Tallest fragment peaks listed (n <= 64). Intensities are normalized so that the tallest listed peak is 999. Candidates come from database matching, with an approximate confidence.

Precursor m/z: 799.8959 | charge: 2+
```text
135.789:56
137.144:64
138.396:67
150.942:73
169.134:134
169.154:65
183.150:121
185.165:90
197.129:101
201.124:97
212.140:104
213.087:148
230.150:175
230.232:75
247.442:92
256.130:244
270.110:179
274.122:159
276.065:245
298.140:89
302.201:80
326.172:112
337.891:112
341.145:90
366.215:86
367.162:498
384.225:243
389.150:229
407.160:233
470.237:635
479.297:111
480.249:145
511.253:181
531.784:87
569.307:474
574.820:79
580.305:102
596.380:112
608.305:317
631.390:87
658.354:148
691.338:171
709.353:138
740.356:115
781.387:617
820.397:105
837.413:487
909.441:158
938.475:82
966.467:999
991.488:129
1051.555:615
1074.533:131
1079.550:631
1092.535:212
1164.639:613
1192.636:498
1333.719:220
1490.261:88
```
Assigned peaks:
407.160  y3 +C[+57.0215]DL
470.237  b4
569.307  b5 +V
781.387  b7 +PD
909.441  b8 +Q
966.467  b9 +G
1079.550  b10 +L
1192.636  b11 +L
389.150  y3-H2O
938.475  a9
1051.555  a10
1164.639  a11
341.145  int. PDQ
511.253  int. PDQGL
Proposed sequence: RPTDVPDQGLLC[+57.0215]DL [99%]
Mods: carbamidomethylation on C12
Formula: C67H111N19O24S
Calculated monoisotopic mass: 1597.7770 Da
Error: +0.2 ppm
Matched intensity: 48%
Cleavages seen: 7 of 13
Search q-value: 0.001
Source protein: Serine/threonine-protein phosphatase PP1-beta (gsp-2, P48727)
Species: Caenorhabditis elegans
Observed mass: 1597.777 Da
Peptide ends: one end was not made by the enzyme
Stretches of unproven order: R1-D4, P6-D7, C12-L14

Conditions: Species of origin: Caenorhabditis elegans. Conditions of this sample: strain: syp-4::ha(ie29); gfp::cosa-1(meIs8); genotype: HA-tagged SYP-4, GFP-tagged COSA-1; material: meiotic nuclei from germline; time: young adult (48 hours after L1); medium: peptone-enriched nematode growth medium with E. coli OP50; treatment: bait: anti-HA antibody (SYP-4::HA); extract: anti-HA immunoprecipitation, in-gel digestion. The sample was digested using chymotrypsin.